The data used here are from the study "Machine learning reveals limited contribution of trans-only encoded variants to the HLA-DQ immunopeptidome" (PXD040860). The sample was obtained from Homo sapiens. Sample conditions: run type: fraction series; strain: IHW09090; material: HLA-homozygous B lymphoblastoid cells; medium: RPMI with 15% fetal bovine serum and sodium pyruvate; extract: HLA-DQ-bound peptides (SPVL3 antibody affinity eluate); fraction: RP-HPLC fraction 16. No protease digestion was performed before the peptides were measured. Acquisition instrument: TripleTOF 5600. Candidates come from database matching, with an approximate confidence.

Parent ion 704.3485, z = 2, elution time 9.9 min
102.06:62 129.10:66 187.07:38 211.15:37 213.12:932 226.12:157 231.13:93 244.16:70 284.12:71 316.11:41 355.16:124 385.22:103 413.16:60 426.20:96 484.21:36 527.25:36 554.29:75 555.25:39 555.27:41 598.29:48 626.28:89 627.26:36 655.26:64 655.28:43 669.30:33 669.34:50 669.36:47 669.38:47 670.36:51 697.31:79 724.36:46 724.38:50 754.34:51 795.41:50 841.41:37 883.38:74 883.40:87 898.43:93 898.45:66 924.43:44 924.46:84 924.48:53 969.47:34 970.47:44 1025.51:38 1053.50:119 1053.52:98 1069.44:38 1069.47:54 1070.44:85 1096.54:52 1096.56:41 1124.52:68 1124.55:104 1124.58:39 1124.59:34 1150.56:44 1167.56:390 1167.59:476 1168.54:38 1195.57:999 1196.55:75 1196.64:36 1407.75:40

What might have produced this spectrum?
RVEPGGGAAEEAAPP
Confidence in the match: 99%

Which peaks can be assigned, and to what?
ion	m/z
y2	213.12
b3	385.22
b8	724.38
b9	795.41
b10	924.46
b11	1053.50
b11 2+	527.25
b12	1124.52
b13	1195.57
b13 2+	598.29
a11	1025.51
a12	1096.54
int EPG	284.12
Imm-E	102.06